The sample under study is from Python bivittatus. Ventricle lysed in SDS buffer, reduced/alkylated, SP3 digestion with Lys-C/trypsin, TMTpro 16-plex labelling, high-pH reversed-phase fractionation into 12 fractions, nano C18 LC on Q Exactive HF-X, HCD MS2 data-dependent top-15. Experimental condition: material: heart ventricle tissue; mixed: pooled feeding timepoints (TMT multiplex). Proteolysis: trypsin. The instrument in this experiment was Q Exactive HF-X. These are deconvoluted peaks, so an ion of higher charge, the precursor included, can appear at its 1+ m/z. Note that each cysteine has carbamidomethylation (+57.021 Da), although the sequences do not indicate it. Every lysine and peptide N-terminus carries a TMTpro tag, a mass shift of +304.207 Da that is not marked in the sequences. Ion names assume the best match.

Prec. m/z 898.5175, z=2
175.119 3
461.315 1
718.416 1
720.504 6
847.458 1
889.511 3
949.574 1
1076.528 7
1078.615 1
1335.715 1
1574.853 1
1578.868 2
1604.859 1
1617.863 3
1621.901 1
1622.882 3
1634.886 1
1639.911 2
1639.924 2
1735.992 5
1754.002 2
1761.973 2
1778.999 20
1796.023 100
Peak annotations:
175.12	y1
720.50	y3
949.57	y5
1078.62	y6
1335.72	y8
461.32	b1
718.42	b3
847.46	b4
1076.53	b6
1621.90	b8
889.51	prec-H2O++
1796.02	prec
Peptide candidates:
1) RQEENDKLR [secure]
Modified residues: only the fixed ones
Formula: C63[13C]14H132N20[15N]4O24
Calculated mass: 1795.0197 Da
Error: +0.4 ppm
Explained intensity: 73%
Backbone bonds with an ion: 5 of 8
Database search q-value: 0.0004
Protein match: Spectrin alpha chain, non-erythrocytic 1 (SPTAN1, A0A9F2WB58)
Species: Python bivittatus
Measured neutral mass: 1795.020 Da
Order not fixed by the main ion series: Q2-E3, N5-D6, K7-L8